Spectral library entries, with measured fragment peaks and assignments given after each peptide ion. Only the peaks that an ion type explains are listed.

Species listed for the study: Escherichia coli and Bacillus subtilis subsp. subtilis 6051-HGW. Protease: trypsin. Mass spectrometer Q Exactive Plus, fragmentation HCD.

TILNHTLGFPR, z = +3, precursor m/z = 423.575
-----
- 110.072, 0.18 imm(H)
- 120.081, 0.02 imm(F)
- 175.119, 0.03 y1
- 187.144, 1.00 a2
- 215.139, 0.08 b2
- 228.133, 0.02 int. LN
- 239.114, 0.04 int. HT
- 252.109, 0.05 int. NH
- 255.145, 0.07 y2-NH3
- 272.172, 0.06 y2
- 365.193, 0.06 int. LNH
- 405.225, 0.20 y7-H2O++
- 414.229, 0.17 y7++
- 419.236, 0.02 y3
- 462.246, 0.04 y8-H2O++
- 462.740, 0.04 y8-NH3++
- 466.242, 0.03 int. LNHT
- 471.251, 0.06 y8++
- 476.262, 0.15 y4
- 518.788, 0.06 y9-H2O++
- 519.281, 0.13 y9-NH3++
- 527.793, 0.11 y9++
- 561.312, 0.01 b5-H2O
- 584.335, 0.02 y10++
- 589.345, 0.19 y5
- 672.379, 0.02 y6-H2O
- 690.393, 0.26 y6
- 809.435, 0.02 y7-H2O
- 827.451, 0.07 y7
- 941.497, 0.02 y8
-----
Probability: 0.99

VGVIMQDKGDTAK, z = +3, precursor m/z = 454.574
-----
- 101.072, 0.07 imm(Q)
- 104.053, 0.16 imm(M)
- 129.102, 0.90 a2
- 130.086, 0.25 y1-NH3
- 147.112, 0.43 y1
- 157.097, 0.56 b2
- 185.165, 0.43 int. VI-CO
- 213.159, 0.17 int. VI
- 218.149, 0.06 y2
- 256.164, 0.10 b3
- 270.180, 0.36 int. GVI
- 319.197, 0.29 y3
- 375.134, 0.07 int. MQD
- 422.709, 0.18 y8-H2O++
- 423.205, 0.17 y8-NH3++
- 431.719, 0.09 y8++
- 491.244, 0.24 y5
- 497.237, 0.92 y9++
- 553.779, 0.67 y10++
- 603.312, 0.24 y11++
- 619.341, 0.20 y6
- 631.825, 1.00 y12++
- 734.369, 0.37 y7
- 845.408, 0.33 y8-NH3
- 862.420, 0.25 y8
- 993.464, 0.69 y9
-----
Probability: 0.99

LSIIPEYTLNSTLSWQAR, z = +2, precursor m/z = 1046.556
-----
- 173.128, 0.03 a2
- 175.118, 0.06 y1
- 183.112, 0.02 b2-H2O
- 199.107, 0.04 int. PE-CO
- 201.123, 0.09 b2
- 227.102, 0.12 int. PE
- 246.156, 0.03 y2
- 286.212, 0.01 a3
- 296.196, 0.78 b3-H2O
- 314.207, 0.27 b3
- 374.214, 0.06 y3
- 390.166, 0.10 int. PEY
- 399.296, 0.11 a4
- 427.290, 0.06 b4
- 491.212, 0.04 int. PEYT
- 503.250, 0.01 int. IPEY
- 560.296, 0.06 y4
- 604.301, 0.04 int. PEYTL
- 647.327, 0.14 y5
- 760.413, 0.05 y6
- 824.405, 0.05 y14-H2O++
- 833.413, 0.19 y14++
- 861.463, 0.06 y7
- 889.960, 0.04 y15++
- 948.489, 0.12 y8
- 1062.530, 0.17 y9
- 1175.610, 0.10 y10
- 1276.662, 0.15 y11
- 1439.727, 0.13 y12
- 1568.785, 0.05 y13
- 1647.818, 0.03 y14-H2O
- 1648.802, 0.04 y14-NH3
- 1665.821, 1.00 y14
- 1778.905, 0.02 y15
-----
Probability: 0.99

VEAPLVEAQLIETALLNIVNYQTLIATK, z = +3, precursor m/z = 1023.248
-----
- 211.144, 0.06 int. PL
- 228.134, 0.12 int. LN
- 229.118, 0.44 b2
- 248.160, 0.14 y2
- 286.176, 0.09 int. TAL
- 300.157, 0.32 b3
- 310.214, 0.09 int. PLV
- 319.198, 0.83 y3
- 327.205, 0.09 int. NIV
- 432.280, 0.30 y4
- 510.295, 0.29 b5
- 545.366, 0.07 y5
- 609.355, 0.44 b6
- 646.420, 0.09 y6
- 738.405, 0.27 b7
- 809.442, 0.08 b8
- 937.523, 0.29 y8
- 1050.578, 0.26 b10
- 1051.575, 0.69 y9
- 1150.645, 1.00 y10
- 1163.666, 0.09 b11
- 1263.735, 0.10 y11
- 1377.764, 0.45 y12
- 1378.778, 0.47 y12 13C
- 1490.876, 0.08 y13
-----
Probability: 0.99